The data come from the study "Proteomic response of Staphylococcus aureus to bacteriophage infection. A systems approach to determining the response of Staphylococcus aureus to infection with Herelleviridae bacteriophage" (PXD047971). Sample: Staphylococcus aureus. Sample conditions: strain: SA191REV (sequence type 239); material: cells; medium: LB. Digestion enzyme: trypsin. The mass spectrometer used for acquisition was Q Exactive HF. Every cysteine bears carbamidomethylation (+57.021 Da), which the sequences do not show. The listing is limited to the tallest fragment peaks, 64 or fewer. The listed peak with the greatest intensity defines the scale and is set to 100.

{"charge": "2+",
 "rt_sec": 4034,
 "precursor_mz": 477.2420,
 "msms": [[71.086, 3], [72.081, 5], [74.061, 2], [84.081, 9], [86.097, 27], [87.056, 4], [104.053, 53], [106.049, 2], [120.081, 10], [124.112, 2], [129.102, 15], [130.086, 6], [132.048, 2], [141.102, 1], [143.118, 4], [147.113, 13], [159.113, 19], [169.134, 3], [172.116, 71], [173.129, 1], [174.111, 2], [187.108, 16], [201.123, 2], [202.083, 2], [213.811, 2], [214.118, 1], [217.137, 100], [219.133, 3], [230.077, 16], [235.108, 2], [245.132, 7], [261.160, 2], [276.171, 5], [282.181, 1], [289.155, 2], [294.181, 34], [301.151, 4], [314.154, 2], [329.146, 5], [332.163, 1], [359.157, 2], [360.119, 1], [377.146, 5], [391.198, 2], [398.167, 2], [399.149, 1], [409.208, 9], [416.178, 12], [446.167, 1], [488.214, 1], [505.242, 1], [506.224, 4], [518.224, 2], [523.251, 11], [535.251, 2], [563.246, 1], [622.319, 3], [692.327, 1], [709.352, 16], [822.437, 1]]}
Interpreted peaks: 147.11 is y1; 294.18 is y2; 409.21 is y3; 523.25 is y4; 622.32 is y5; 709.35 is y6; 822.44 is y7; 245.13 is b2; 332.16 is b3; 129.10 is y1-H2O; 130.09 is y1-NH3; 276.17 is y2-H2O; 391.20 is y3-H2O; 505.24 is y4-H2O; 506.22 is y4-NH3; 692.33 is y6-NH3; 314.15 is b3-H2O; 217.14 is a2; 159.11 is int. SV-CO; 173.13 is int. IS-CO; 187.11 is int. SV; 201.12 is int. IS; 202.08 is int. ND-CO; 214.12 is int. VN; 230.08 is int. ND; 301.15 is int. SVN; 329.15 is int. VND; 377.15 is int. NDF; 416.18 is int. SVND; 72.08 is Imm-V; 84.08 is Imm-K-NH3; 86.10 is Imm-L/I; 87.06 is Imm-N; 104.05 is Imm-M; 120.08 is Imm-F
ID: MISVNDFK, high, 99%
Calculated mass: 952.4688 Da | Explained intensity: 78% | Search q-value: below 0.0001 | Observed mass: 952.469 Da